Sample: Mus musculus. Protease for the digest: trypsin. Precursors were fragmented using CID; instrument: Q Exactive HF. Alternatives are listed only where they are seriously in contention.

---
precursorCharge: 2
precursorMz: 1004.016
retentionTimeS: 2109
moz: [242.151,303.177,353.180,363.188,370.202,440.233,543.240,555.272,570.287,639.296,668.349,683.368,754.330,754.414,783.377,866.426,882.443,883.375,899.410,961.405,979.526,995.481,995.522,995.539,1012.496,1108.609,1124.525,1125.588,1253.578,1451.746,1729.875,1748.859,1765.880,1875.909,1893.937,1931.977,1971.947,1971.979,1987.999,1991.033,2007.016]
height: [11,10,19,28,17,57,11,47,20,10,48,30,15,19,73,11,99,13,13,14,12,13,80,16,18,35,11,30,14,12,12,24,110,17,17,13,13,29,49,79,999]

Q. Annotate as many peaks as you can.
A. 242.151 b2; 303.177 y2; 353.180 b3-NH3; 370.202 b3; 440.233 y3; 543.240 internal QE[Carbamidomethyl]LD; 555.272 y4; 668.349 y5; 783.377 y6; 882.443 y7; 899.410 b7; 995.481 p-NH3(2+); 995.522 y8; 1012.496 b8; 1108.609 y9; 1125.588 b9; 1451.746 y12; 1748.859 y14-NH3; 1765.880 y14; 1875.909 y15-H2O; 1893.937 y15; 2007.016 p

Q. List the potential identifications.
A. LQQE[Carbamidomethyl]LDDLLVDLDHQR
Certainty: fairly high

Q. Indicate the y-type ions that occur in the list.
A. y2, y3, y4, y5, y6, y7, y8, y9, y12, y14 and y15.

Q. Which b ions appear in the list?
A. b2, b3, b7, b8 and b9.

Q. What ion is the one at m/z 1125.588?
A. At m/z 1125.588: b9, corresponding to the first 9 residues (LQQELDDLL), charge 1+.

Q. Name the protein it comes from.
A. Myosin-9 (Myh9, Q8VDD5), residues 1418 to 1433.